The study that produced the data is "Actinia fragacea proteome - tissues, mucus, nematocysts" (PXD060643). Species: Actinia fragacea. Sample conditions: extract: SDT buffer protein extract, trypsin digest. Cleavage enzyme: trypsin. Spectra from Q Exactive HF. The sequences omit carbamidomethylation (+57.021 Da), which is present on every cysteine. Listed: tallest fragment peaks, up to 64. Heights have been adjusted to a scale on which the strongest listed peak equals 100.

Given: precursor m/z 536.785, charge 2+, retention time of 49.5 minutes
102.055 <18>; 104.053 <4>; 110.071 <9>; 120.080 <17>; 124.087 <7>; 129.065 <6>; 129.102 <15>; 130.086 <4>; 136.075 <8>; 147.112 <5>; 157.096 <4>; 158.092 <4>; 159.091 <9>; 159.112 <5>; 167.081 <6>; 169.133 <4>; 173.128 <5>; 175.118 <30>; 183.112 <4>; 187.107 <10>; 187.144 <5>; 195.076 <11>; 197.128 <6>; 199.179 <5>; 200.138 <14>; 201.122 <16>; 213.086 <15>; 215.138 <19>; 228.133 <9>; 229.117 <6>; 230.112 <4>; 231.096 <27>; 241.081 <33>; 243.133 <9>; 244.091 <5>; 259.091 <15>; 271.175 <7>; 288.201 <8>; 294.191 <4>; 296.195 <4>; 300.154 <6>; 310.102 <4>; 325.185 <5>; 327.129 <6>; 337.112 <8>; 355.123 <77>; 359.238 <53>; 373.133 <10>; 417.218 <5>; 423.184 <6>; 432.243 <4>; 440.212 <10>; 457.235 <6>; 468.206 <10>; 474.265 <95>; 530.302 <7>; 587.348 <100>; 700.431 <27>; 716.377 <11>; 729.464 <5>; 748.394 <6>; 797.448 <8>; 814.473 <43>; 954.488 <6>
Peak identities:
175.118  y1 +R
288.201  y2 +L
359.238  y3 +A
474.265  y4 +D
587.348  y5 +I
700.431  y6 +L
814.473  y7 +N
259.091  b2 +EE
373.133  b3 +N
158.092  y1-NH3
271.175  y2-NH3
457.235  y4-NH3
797.448  y7-NH3
241.081  b2-H2O
355.123  b3-H2O
468.206  b4-H2O
102.055  a1
231.096  a2
200.138  int(NL-CO)
201.122  int(ID-CO)
228.133  int(NL)
229.117  int(ID)
244.091  int(EN)
300.154  int(IDA)
Putative peptide: EENLIDALR
Probability correct: 99%
Runners-up: none
Modified residues: none
Elemental formula: C45H77N13O17
Matched intensity: 69%
From protein: Uncharacterized protein LOC116307653 (LOC116307653, A0A6P8J1K9)
Specificity: one end was not made by the enzyme